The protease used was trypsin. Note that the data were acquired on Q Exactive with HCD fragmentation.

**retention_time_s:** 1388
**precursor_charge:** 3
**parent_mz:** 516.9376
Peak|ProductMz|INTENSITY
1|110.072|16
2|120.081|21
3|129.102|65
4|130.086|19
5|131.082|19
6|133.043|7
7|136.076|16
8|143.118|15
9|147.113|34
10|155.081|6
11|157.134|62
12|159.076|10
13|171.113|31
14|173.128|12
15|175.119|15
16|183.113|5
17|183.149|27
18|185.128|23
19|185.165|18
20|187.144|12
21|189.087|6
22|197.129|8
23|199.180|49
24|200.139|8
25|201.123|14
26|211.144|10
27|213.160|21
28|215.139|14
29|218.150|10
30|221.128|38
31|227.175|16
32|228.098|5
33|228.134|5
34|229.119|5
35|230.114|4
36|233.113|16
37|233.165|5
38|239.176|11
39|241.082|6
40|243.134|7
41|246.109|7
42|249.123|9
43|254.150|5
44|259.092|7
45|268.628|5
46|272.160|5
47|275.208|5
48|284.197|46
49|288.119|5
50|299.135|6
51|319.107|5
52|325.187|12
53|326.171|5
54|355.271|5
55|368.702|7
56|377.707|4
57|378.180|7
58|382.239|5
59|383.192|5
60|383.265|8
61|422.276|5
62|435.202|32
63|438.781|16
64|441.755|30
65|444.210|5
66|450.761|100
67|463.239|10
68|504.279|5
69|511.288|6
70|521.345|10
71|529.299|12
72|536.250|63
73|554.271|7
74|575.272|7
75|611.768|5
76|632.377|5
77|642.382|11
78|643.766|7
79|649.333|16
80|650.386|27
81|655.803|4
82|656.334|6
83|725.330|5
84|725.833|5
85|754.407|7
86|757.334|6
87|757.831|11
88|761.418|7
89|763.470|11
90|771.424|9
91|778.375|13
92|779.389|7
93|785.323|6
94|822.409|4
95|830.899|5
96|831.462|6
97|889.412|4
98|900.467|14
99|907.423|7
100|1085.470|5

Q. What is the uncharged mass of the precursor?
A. Applying (m/z − 1.00728) × 3 yields 1547.791 Da.

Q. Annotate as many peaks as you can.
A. 129.102 = y1-H2O, 130.086 = y1-NH3, 133.043 = Imm-C(cam), 147.113 = y1, 200.139 = y2-H2O, 201.123 = y2-NH3, 218.150 = y2, 254.150 = int. ITG-H2O, 268.628 = y5++, 272.160 = int. ITG, 288.119 = int. GET, 319.107 = int. TGC(+57.02), 378.180 = y3, 435.202 = y4, 511.288 = b5-H2O, 529.299 = b5, 536.250 = y5, 642.382 = b6, 649.333 = y6, 771.424 = b7, 778.375 = y7, 889.412 = y8-H2O, 900.467 = b8, 907.423 = y8

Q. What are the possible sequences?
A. {"IKGETIEEITGC(+57.02)AK": "confident"}

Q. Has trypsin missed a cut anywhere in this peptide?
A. The number of missed sites is 1: after K2.